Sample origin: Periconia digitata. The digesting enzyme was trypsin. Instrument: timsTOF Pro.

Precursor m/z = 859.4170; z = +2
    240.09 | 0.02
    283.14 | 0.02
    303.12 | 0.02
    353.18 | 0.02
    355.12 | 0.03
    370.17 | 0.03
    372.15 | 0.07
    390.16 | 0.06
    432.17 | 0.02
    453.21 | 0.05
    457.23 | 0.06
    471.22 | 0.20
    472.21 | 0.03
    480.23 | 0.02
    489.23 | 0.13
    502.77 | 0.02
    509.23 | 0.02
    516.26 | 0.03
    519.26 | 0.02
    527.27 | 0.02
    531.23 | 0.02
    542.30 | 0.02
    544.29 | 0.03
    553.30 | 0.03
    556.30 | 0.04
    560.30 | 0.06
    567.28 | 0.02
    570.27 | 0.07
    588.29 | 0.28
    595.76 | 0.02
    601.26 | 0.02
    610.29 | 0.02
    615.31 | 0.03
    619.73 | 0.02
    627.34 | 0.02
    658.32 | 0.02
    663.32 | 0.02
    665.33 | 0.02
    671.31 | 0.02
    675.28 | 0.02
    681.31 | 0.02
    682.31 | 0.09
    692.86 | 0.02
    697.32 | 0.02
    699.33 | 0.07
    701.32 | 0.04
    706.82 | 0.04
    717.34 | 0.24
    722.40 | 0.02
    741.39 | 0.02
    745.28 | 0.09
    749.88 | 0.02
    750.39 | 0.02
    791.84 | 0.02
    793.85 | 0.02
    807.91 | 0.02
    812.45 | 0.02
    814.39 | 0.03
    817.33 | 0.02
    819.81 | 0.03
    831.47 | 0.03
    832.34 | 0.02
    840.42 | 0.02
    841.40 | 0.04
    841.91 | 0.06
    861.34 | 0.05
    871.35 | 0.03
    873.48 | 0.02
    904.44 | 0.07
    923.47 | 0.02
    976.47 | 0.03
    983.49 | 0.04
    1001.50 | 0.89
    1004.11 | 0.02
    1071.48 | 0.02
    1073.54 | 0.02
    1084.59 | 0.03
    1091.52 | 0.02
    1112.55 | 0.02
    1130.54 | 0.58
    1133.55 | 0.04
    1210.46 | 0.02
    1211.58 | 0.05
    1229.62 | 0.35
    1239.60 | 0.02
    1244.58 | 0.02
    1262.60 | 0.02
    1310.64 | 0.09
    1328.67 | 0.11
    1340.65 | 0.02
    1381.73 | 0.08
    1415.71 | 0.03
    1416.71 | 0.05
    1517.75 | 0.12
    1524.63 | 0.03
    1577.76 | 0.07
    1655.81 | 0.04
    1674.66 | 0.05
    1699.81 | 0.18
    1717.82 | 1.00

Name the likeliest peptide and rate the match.
NSTSVVEPYNAVLSTH
Chance of being right: 0.99
Runners-up: none

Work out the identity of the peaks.
303.12 b3; 372.15 b4-H2O; 390.16 b4; 457.23 y4; 471.22 b5-H2O; 472.21 b5-NH3; 489.23 b5; 556.30 y5; 560.30 a6; 588.29 b6; 615.31 y11^2+; 627.34 y6; 699.33 b7-H2O; 717.34 b7; 741.39 y7; 749.88 y14-H2O^2+; 750.39 y14-NH3^2+; 814.39 b8; 904.44 y8; 983.49 y9-H2O; 1001.50 y9; 1091.52 b10; 1112.55 y10-H2O; 1130.54 y10; 1211.58 y11-H2O; 1229.62 y11; 1244.58 b12-NH3; 1310.64 y12-H2O; 1328.67 y12; 1415.71 y13; 1717.82 prec

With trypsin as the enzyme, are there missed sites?
None were missed.